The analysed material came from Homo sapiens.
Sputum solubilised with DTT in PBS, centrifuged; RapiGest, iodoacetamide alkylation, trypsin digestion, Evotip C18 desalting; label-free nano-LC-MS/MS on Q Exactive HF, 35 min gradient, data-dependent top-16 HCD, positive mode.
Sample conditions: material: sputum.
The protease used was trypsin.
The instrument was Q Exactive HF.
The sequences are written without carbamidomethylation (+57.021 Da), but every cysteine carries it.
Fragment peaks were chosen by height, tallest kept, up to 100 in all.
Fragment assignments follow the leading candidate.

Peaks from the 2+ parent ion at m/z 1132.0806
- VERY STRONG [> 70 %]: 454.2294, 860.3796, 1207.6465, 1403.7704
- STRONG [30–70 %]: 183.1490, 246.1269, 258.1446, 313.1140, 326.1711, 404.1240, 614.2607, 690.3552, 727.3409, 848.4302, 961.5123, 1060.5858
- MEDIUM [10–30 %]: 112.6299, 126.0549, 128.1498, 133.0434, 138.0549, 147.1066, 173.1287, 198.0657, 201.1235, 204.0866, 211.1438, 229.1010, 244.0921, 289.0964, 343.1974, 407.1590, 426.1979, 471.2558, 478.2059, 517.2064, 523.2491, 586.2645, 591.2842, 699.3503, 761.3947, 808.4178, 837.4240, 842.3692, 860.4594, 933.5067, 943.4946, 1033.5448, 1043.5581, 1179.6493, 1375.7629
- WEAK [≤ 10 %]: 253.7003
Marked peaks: 133.0434 is C(cam) immonium; 173.1287 is a2+; 183.1490 is int. LP-CO; 201.1235 is b2+; 211.1438 is int. LP; 244.0921 is int. EN; 258.1446 is b3+; 289.0964 is int. QC; 326.1711 is int. PID; 404.1240 is int. DQC; 407.1590 is y3+; 454.2294 is int. LPEN; 478.2059 is int. PENH; 517.2064 is y4-H2O+; 614.2607 is int. PIDQC; 690.3552 is int. PENHIV; 727.3409 is int. PIDQCI; 842.3692 is y7-H2O+; 848.4302 is b8+; 860.3796 is y7+; 943.4946 is b9-H2O+; 961.5123 is b9+; 1043.5581 is b10-NH3+; 1060.5858 is b10+; 1179.6493 is a11+; 1207.6465 is b11+; 1403.7704 is b13+
First choice: SLGLPENHIVFPVPIDQCID
Assignment confidence: probable, 90%
Lower-ranked matches: none
Mods: only the fixed ones
Molecular formula: C102H159N25O31S
Share of listed intensity explained: 71%
Protein match: Neutrophil gelatinase-associated lipocalin (LCN2, P80188)
Protein positions: 178-197
Precursor neutral mass: 2262.147 Da
Order not fixed by the main ion series: S1-L2, L4-H8, P12-V13, P14-Q17, C18-D20